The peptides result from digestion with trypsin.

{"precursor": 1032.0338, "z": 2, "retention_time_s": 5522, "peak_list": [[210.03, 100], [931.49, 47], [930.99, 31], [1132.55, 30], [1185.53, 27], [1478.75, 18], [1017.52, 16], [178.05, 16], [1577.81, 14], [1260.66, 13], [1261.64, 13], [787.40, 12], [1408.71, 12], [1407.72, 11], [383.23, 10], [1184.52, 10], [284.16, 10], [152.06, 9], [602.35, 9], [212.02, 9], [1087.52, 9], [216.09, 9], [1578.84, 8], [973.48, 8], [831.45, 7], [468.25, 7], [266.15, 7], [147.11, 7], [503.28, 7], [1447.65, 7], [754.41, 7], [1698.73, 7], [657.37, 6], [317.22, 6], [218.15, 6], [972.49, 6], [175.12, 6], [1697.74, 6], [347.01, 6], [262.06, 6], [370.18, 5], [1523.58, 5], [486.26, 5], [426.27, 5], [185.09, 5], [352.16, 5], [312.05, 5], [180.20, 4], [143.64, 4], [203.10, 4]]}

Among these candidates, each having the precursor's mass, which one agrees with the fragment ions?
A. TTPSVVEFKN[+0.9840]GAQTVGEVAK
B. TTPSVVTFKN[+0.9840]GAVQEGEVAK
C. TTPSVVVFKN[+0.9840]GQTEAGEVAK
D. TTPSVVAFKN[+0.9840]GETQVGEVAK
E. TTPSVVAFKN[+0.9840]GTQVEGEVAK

It's D: TTPSVVAFKN[+0.9840]GETQVGEVAK. The number of matched b and y ions is 11 for A, 9 for B, 10 for C, 15 for D and 13 for E.

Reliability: high
Annotated peaks:
y18(2+) M+1: 931.49
y18(2+): 930.99
y11: 1132.55
y14: 1478.75
y10: 1017.52
y15: 1577.81
y12: 1260.66
y13 M+1: 1408.71
y13: 1407.72
internal-PSVV: 383.23
internal-PSV: 284.16
y6: 602.35
y8: 831.45
b5-H2O: 468.25
internal-PSV-H2O: 266.15
y1: 147.11
y5: 503.28
y3: 317.22
y2: 218.15
y19-H2O(2+): 972.49
b5: 486.26
b2-H2O: 185.09
b2: 203.10